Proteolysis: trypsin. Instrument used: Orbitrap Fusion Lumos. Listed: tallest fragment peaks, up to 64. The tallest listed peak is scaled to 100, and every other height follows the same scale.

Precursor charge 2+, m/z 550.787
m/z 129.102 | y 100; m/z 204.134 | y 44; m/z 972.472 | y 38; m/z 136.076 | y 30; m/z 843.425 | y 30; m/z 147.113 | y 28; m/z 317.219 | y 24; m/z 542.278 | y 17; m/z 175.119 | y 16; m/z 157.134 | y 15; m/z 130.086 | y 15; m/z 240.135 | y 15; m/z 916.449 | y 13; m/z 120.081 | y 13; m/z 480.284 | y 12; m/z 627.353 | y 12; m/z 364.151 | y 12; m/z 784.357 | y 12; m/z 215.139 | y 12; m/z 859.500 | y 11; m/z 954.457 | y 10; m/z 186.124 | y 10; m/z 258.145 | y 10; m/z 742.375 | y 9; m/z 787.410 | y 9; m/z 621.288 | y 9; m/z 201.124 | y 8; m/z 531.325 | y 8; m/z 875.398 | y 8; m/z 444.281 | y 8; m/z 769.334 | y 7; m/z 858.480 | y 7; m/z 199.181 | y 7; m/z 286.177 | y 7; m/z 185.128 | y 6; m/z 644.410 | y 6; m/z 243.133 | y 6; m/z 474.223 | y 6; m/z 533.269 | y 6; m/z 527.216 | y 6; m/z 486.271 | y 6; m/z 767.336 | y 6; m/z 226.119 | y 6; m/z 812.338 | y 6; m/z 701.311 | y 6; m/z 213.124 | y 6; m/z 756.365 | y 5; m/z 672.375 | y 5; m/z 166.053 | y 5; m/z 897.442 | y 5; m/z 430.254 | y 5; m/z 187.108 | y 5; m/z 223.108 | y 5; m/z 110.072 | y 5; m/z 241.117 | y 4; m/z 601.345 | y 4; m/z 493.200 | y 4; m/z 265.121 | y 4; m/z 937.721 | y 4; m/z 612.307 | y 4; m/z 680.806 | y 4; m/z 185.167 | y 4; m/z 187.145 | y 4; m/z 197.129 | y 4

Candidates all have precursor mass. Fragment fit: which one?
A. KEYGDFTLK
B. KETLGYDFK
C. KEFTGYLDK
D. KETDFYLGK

KETDFYLGK, listed as D.

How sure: confident, 99%
Ion assignments: 120.08 = immonium F, 129.10 = y1-H2O, 130.09 = y1-NH3, 136.08 = immonium Y, 147.11 = y1, 186.12 = y2-H2O, 187.11 = y2-NH3, 204.13 = y2, 240.14 = b2-H2O, 241.12 = b2-NH3, 258.15 = b2, 317.22 = y3, 364.15 = int(TDF), 474.22 = b4, 480.28 = y4, 527.22 = int(TDFY), 542.28 = precursor-NH3++, 621.29 = b5, 627.35 = y5, 742.38 = y6, 767.34 = b6-NH3, 784.36 = b6, 843.43 = y7, 897.44 = b7, 954.46 = b8, 972.47 = y8